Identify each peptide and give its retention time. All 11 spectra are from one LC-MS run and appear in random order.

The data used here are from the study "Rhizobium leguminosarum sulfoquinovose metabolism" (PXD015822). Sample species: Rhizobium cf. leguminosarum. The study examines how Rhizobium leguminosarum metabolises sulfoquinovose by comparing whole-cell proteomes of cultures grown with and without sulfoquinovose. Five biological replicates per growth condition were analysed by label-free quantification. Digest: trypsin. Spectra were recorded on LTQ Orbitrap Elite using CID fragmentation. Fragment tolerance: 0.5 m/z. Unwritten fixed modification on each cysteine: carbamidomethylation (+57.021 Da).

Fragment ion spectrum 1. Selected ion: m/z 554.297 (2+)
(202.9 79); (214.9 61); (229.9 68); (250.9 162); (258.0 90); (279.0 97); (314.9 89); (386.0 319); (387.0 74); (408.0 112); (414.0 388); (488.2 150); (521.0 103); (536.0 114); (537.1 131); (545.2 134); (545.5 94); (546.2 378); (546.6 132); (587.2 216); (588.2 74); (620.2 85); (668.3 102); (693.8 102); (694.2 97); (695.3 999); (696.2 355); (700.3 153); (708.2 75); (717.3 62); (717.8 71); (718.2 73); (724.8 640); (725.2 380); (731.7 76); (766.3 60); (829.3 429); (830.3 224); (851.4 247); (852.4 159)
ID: FMEIVEALR, near certain
Fragment matches:
| m/z | ion |
|---|---|
| 488.2 | y4+ |
| 587.2 | y5+ |
| 700.3 | y6+ |
| 829.3 | y7+ |
| 279.0 | b2+ |
| 408.0 | b3+ |
| 521.0 | b4+ |
| 620.2 | b5+ |
| 250.9 | a2+ |
| 545.2 | precursor-H2O++ |
| 546.2 | precursor-NH3++ |
| 588.2 | y5+ isotope |
| 830.3 | y7+ isotope |
RT: 78.9 min

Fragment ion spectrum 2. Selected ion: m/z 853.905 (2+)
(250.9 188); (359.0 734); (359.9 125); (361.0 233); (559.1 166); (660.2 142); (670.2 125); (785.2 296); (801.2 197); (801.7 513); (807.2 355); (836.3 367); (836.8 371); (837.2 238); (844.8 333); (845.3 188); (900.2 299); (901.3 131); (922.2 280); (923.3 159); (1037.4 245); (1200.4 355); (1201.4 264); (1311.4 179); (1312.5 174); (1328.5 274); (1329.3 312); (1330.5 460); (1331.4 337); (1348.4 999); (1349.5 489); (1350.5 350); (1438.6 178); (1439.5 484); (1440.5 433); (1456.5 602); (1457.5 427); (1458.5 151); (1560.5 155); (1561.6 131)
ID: HLQQYDDFTSLPDK, near certain
Fragment matches:
| m/z | ion |
|---|---|
| 359.0 | y3+ |
| 559.1 | y5+ |
| 660.2 | y6+ |
| 807.2 | y7+ |
| 922.2 | y8+ |
| 1037.4 | y9+ |
| 1200.4 | y10+ |
| 1328.5 | y11+ |
| 1456.5 | y12+ |
| 250.9 | b2+ |
| 670.2 | b5+ |
| 785.2 | b6+ |
| 900.2 | b7+ |
| 1348.4 | b11+ |
| 1560.5 | b13+ |
| 1311.4 | y11-NH3+ |
| 1438.6 | y12-H2O+ |
| 361.0 | b3-H2O+ |
| 1330.5 | b11-H2O+ |
| 844.8 | precursor-H2O++ |
| 359.9 | y3+ isotope |
| 901.3 | b7+ isotope |
| 923.3 | y8+ isotope |
| 1201.4 | y10+ isotope |
| 1312.5 | y11-NH3+ isotope |
| 1331.4 | b11-H2O+ isotope |
| 1349.5 | b11+ isotope |
| 1457.5 | y12+ isotope |
| 1561.6 | b13+ isotope |
RT: 48.4 min

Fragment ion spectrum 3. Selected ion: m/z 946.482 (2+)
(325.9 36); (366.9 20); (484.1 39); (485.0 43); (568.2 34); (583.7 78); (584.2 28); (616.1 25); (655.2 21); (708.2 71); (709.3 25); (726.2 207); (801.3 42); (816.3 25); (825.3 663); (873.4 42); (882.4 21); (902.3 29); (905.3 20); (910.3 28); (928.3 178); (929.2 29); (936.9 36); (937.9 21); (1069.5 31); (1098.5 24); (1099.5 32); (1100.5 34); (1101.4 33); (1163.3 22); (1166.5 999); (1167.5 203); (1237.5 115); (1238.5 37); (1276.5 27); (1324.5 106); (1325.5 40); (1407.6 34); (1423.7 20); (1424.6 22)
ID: IEPEVSAPPVQEMPAAAR, near certain
Fragment matches:
| m/z | ion |
|---|---|
| 485.0 | y5+ |
| 616.1 | y6+ |
| 873.4 | y8+ |
| 1069.5 | y10+ |
| 1166.5 | y11+ |
| 583.7 | y11++ |
| 1237.5 | y12+ |
| 1324.5 | y13+ |
| 1423.7 | y14+ |
| 825.3 | y16++ |
| 568.2 | b5+ |
| 655.2 | b6+ |
| 726.2 | b7+ |
| 1276.5 | b12+ |
| 1407.6 | b13+ |
| 816.3 | y16-H2O++ |
| 708.2 | b7-H2O+ |
| 902.3 | b9-H2O+ |
| 709.3 | b7-H2O+ isotope |
| 1167.5 | y11+ isotope |
| 1238.5 | y12+ isotope |
| 1325.5 | y13+ isotope |
| 1424.6 | y14+ isotope |
RT: 59.1 min

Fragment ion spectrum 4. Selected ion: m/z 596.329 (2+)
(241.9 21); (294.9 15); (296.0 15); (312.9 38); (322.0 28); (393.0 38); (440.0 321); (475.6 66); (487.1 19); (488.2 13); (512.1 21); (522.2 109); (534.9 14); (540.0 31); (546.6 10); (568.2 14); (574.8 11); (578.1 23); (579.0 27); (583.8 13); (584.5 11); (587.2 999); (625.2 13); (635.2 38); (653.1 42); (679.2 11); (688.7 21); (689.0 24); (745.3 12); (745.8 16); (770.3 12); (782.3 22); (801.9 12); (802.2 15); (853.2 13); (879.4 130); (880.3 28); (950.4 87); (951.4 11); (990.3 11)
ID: QIAPFIEAFR, near certain
Fragment matches:
| m/z | ion |
|---|---|
| 322.0 | y2+ |
| 522.2 | y4+ |
| 635.2 | y5+ |
| 879.4 | y7+ |
| 440.0 | y7++ |
| 950.4 | y8+ |
| 475.6 | y8++ |
| 241.9 | b2+ |
| 312.9 | b3+ |
| 540.0 | b5-NH3+ |
| 653.1 | b6-NH3+ |
| 587.2 | precursor-H2O++ |
| 880.3 | y7+ isotope |
| 951.4 | y8+ isotope |
RT: 80.1 min

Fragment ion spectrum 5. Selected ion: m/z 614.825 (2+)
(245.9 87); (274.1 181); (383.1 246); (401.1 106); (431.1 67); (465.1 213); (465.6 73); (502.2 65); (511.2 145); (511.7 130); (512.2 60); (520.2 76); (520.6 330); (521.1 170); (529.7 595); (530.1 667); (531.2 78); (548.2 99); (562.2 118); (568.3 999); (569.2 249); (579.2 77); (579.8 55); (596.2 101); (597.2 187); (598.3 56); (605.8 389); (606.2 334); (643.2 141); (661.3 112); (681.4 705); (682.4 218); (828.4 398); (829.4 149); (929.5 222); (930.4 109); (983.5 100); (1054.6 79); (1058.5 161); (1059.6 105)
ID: AVETFIGQHAR, near certain
Fragment matches:
| m/z | ion |
|---|---|
| 511.2 | y4+ |
| 568.3 | y5+ |
| 681.4 | y6+ |
| 828.4 | y7+ |
| 929.5 | y8+ |
| 465.1 | y8++ |
| 1058.5 | y9+ |
| 529.7 | y9++ |
| 579.2 | y10++ |
| 401.1 | b4+ |
| 548.2 | b5+ |
| 661.3 | b6+ |
| 983.5 | b9+ |
| 1054.6 | b10+ |
| 643.2 | b6-H2O+ |
| 520.2 | a5+ |
| 383.1 | y3+ or b4-H2O+ |
| 605.8 | precursor-H2O++ |
| 569.2 | y5+ isotope |
| 682.4 | y6+ isotope |
| 930.4 | y8+ isotope |
| 1059.6 | y9+ isotope |
RT: 28.5 min

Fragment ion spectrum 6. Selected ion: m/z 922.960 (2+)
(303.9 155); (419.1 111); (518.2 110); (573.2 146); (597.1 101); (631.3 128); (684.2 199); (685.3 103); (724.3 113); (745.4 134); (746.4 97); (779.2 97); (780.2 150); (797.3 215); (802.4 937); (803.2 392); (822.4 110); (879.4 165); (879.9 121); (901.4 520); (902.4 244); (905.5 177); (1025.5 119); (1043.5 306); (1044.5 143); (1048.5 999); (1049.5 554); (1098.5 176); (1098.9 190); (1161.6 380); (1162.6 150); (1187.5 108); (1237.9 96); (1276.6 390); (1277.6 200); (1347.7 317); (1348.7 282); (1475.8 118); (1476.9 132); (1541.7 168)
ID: SPGQQADIFVGNLVDER, near certain
Fragment matches:
| m/z | ion |
|---|---|
| 419.1 | y3+ |
| 518.2 | y4+ |
| 631.3 | y5+ |
| 745.4 | y6+ |
| 802.4 | y7+ |
| 901.4 | y8+ |
| 1048.5 | y9+ |
| 1161.6 | y10+ |
| 1276.6 | y11+ |
| 1347.7 | y12+ |
| 1475.8 | y13+ |
| 879.4 | y16++ |
| 684.2 | b7+ |
| 797.3 | b8+ |
| 1043.5 | b10+ |
| 1541.7 | b15+ |
| 1025.5 | b10-H2O+ |
| 685.3 | b7+ isotope |
| 803.2 | y7+ isotope |
| 902.4 | y8+ isotope |
| 1044.5 | b10+ isotope |
| 1049.5 | y9+ isotope |
| 1162.6 | y10+ isotope |
| 1277.6 | y11+ isotope |
| 1348.7 | y12+ isotope |
| 1476.9 | y13+ isotope |
RT: 76.7 min

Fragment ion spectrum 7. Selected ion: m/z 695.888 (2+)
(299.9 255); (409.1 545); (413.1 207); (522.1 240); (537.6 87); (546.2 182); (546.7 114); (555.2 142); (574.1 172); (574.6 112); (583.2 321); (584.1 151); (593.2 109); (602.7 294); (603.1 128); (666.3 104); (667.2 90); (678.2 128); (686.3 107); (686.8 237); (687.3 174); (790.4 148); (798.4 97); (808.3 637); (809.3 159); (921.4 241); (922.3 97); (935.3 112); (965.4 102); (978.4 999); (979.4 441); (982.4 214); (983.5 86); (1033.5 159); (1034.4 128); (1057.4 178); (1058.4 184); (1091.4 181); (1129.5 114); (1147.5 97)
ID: GELIGINTAIFSR, near certain
Fragment matches:
| m/z | ion |
|---|---|
| 409.1 | y3+ |
| 522.1 | y4+ |
| 593.2 | y5+ |
| 808.3 | y7+ |
| 921.4 | y8+ |
| 978.4 | y9+ |
| 1091.4 | y10+ |
| 546.2 | y10++ |
| 602.7 | y11++ |
| 299.9 | b3+ |
| 413.1 | b4+ |
| 583.2 | b6+ |
| 798.4 | b8+ |
| 982.4 | b10+ |
| 1129.5 | b11+ |
| 965.4 | b10-NH3+ |
| 555.2 | a6+ |
| 686.8 | precursor-H2O++ |
| 584.1 | b6+ isotope |
| 809.3 | y7+ isotope |
| 922.3 | y8+ isotope |
| 979.4 | y9+ isotope |
| 983.5 | b10+ isotope |
RT: 84.1 min

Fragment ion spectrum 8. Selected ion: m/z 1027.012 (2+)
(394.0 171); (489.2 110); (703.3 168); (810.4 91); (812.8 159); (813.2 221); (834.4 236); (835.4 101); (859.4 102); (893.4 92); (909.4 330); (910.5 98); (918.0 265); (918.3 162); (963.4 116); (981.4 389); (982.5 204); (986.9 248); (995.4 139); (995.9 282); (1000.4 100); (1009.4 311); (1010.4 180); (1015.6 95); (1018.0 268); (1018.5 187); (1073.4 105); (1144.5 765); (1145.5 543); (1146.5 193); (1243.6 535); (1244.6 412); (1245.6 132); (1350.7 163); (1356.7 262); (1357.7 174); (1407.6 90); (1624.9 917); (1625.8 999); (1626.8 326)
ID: KDGQPGNLVYFMTIENAR, near certain
Fragment matches:
| m/z | ion |
|---|---|
| 489.2 | y4+ |
| 703.3 | y6+ |
| 834.4 | y7+ |
| 981.4 | y8+ |
| 1144.5 | y9+ |
| 1243.6 | y10+ |
| 1356.7 | y11+ |
| 1624.9 | y14+ |
| 813.2 | y14++ |
| 810.4 | b8+ |
| 909.4 | b9+ |
| 1350.7 | b12+ |
| 963.4 | y8-H2O+ or y17++ |
| 1018.0 | precursor-H2O++ |
| 835.4 | y7+ isotope |
| 910.5 | b9+ isotope |
| 982.5 | y8+ isotope |
| 1145.5 | y9+ isotope |
| 1244.6 | y10+ isotope |
| 1357.7 | y11+ isotope |
| 1625.8 | y14+ isotope |
RT: 74.9 min

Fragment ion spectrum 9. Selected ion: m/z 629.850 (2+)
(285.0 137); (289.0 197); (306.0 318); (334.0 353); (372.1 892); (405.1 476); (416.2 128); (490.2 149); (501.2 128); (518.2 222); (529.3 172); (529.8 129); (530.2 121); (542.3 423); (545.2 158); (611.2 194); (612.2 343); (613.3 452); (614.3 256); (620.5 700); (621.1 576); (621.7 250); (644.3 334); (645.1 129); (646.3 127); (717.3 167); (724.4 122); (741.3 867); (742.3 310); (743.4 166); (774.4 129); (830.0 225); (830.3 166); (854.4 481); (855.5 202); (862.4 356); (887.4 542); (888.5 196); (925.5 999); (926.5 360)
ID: WFAIQAGIPGAK, near certain
Fragment matches:
| m/z | ion |
|---|---|
| 372.1 | y4+ |
| 542.3 | y6+ |
| 613.3 | y7+ |
| 741.3 | y8+ |
| 854.4 | y9+ |
| 925.5 | y10+ |
| 334.0 | b2+ |
| 405.1 | b3+ |
| 518.2 | b4+ |
| 646.3 | b5+ |
| 717.3 | b6+ |
| 774.4 | b7+ |
| 887.4 | b8+ |
| 724.4 | y8-NH3+ |
| 501.2 | b4-NH3+ |
| 306.0 | a2+ |
| 490.2 | a4+ |
| 620.5 | precursor-H2O++ |
| 742.3 | y8+ isotope |
| 855.5 | y9+ isotope |
| 888.5 | b8+ isotope |
| 926.5 | y10+ isotope |
RT: 74.4 min

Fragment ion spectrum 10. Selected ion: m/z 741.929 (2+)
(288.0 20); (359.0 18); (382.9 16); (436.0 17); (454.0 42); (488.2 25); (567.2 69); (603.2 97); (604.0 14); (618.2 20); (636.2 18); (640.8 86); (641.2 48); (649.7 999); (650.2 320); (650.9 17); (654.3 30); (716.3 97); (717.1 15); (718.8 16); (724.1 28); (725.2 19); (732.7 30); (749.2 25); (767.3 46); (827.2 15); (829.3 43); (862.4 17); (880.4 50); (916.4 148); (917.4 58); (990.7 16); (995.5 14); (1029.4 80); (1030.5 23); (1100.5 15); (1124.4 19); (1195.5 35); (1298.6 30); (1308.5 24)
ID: ALPTAISLLDEALR, near certain
Fragment matches:
| m/z | ion |
|---|---|
| 288.0 | y2+ |
| 488.2 | y4+ |
| 603.2 | y5+ |
| 716.3 | y6+ |
| 829.3 | y7+ |
| 916.4 | y8+ |
| 1029.4 | y9+ |
| 1298.6 | y12+ |
| 649.7 | y12++ |
| 454.0 | b5+ |
| 567.2 | b6+ |
| 654.3 | b7+ |
| 767.3 | b8+ |
| 880.4 | b9+ |
| 1195.5 | b12+ |
| 1308.5 | b13+ |
| 640.8 | y12-H2O++ |
| 636.2 | b7-H2O+ |
| 749.2 | b8-H2O+ |
| 862.4 | b9-H2O+ |
| 732.7 | precursor-H2O++ |
| 604.0 | y5+ isotope |
| 717.1 | y6+ isotope |
| 917.4 | y8+ isotope |
| 1030.5 | y9+ isotope |
RT: 107.9 min

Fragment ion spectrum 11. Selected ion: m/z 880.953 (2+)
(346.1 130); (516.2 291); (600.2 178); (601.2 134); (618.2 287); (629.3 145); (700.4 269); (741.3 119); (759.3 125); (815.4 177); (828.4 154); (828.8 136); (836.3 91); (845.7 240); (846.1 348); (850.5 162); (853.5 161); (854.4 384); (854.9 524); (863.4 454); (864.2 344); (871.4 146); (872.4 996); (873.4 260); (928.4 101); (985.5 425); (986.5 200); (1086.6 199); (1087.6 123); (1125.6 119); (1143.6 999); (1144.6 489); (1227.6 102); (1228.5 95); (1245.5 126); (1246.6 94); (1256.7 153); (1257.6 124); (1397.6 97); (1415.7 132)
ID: SDSTNLGTIGDALGLGAAK, near certain
Fragment matches:
| m/z | ion |
|---|---|
| 346.1 | y4+ |
| 516.2 | y6+ |
| 629.3 | y7+ |
| 700.4 | y8+ |
| 815.4 | y9+ |
| 872.4 | y10+ |
| 985.5 | y11+ |
| 1086.6 | y12+ |
| 1143.6 | y13+ |
| 1256.7 | y14+ |
| 618.2 | b6+ |
| 1245.5 | b13+ |
| 1415.7 | b15+ |
| 1125.6 | y13-H2O+ |
| 828.4 | y18-H2O++ |
| 600.2 | b6-H2O+ |
| 759.3 | b8-NH3+ |
| 871.4 | b9-H2O+ |
| 928.4 | b10-H2O+ |
| 1227.6 | b13-H2O+ |
| 1397.6 | b15-H2O+ |
| 873.4 | y10+ isotope |
| 986.5 | y11+ isotope |
| 1087.6 | y12+ isotope |
| 1144.6 | y13+ isotope |
| 1246.6 | b13+ isotope |
| 1257.6 | y14+ isotope |
RT: 83.2 min